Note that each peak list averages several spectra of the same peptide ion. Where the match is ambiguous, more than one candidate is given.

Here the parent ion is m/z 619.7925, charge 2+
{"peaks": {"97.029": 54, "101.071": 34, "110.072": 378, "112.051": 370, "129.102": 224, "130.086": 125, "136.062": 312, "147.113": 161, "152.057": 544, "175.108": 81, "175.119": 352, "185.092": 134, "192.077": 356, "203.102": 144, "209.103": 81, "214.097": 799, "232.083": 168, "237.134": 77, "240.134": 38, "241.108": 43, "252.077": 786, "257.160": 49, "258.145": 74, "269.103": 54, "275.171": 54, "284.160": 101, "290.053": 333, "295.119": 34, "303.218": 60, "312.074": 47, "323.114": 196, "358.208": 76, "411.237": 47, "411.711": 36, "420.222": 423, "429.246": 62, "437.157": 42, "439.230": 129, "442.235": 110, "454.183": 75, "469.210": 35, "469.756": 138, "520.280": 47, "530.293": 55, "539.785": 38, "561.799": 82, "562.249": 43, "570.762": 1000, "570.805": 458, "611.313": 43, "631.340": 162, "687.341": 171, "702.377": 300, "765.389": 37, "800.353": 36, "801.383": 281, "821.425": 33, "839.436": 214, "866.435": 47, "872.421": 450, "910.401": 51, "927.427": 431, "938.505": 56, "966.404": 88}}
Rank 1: TTVHATTAT(ph)QK
ID confidence: 0.70
Close rivals: TTVHATT(ph)ATQK 0.25
The peaks do not settle the modification site.
Protein's organism: Escherichia coli
Assigned peaks for the first candidate: [(147.113, "y1"), (275.171, "y2"), (800.353, "y7"), (469.210, "y8^2"), (203.102, "b2"), (439.230, "b4"), (611.313, "b6"), (129.102, "y1-H2O"), (130.086, "y1-NH3"), (257.160, "y2-H2O"), (258.145, "y2-NH3"), (358.208, "y3-H3PO4"), (429.246, "y4-H3PO4"), (530.293, "y5-H3PO4"), (631.340, "y6-H3PO4"), (702.377, "y7-H3PO4"), (839.436, "y8-H3PO4"), (420.222, "y8-H3PO4^2"), (938.505, "y9-H3PO4"), (469.756, "y9-H3PO4^2"), (520.280, "y10-H3PO4^2"), (185.092, "b2-H2O"), (284.160, "b3-H2O"), (765.389, "b8-H2O"), (866.435, "b9-H3PO4"), (175.108, "a2"), (411.237, "a4"), (570.805, "prec-H3PO4^2"), (101.071, "immonium Q"), (110.072, "immonium H")]

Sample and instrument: The sample derives from Escherichia coli. Fragmentation technique: HCD.